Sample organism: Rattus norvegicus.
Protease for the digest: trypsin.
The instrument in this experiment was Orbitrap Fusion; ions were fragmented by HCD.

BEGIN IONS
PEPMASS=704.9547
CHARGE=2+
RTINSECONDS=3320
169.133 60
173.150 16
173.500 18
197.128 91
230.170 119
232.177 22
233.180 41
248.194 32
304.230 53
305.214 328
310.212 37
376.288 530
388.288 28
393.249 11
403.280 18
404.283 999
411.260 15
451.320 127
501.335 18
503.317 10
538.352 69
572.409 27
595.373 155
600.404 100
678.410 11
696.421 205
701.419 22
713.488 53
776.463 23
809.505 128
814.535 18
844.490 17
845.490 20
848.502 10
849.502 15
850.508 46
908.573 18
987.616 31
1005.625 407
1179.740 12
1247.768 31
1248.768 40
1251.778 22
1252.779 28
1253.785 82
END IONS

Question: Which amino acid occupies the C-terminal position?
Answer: It is lysine (K).

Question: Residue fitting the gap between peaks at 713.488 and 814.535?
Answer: Peak-to-peak difference 101.047; matches threonine (T), residue mass 101.048.

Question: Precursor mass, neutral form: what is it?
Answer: By the relation M = (m/z − 1.00728) × 2, M is 1407.895 Da.

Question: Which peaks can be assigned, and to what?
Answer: 451.320: y1 +K[TMTpro]; 538.352: y2 +S; 595.373: y3 +G; 696.421: y4 +T; 809.505: y5 +I; 908.573: y6 +V; 1005.625: y7 +P; 503.317: y7 2+; 404.283: b1 +[TMTpro]-V; 501.335: b2 +P; 600.404: b3 +V; 713.488: b4 +I; 814.535: b5 +T; 678.410: y4-H2O; 987.616: y7-H2O; 376.288: a1; 572.409: a3; 169.133: internal-PV-CO; 197.128: internal-PV; 310.212: internal-PVI; 411.260: internal-PVIT; 305.214: intact tag

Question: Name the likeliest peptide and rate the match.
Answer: [TMTpro]-VPVITGSK[TMTpro]
ID confidence: near certain, 99%
Runners-up: -

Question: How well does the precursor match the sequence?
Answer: The theoretical value, m/z 704.9546, yields a relative error of +0.1 ppm.

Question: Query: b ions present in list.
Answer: b1, b2, b3, b4 and b5.

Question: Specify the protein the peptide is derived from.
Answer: Prohibitin 1 (Phb1, P67779), residues 76 to 83; number of other genes with the same peptide: 1.

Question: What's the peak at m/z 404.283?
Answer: That's b1 at m/z 404.283, in other words the first residue (V), charge 1+.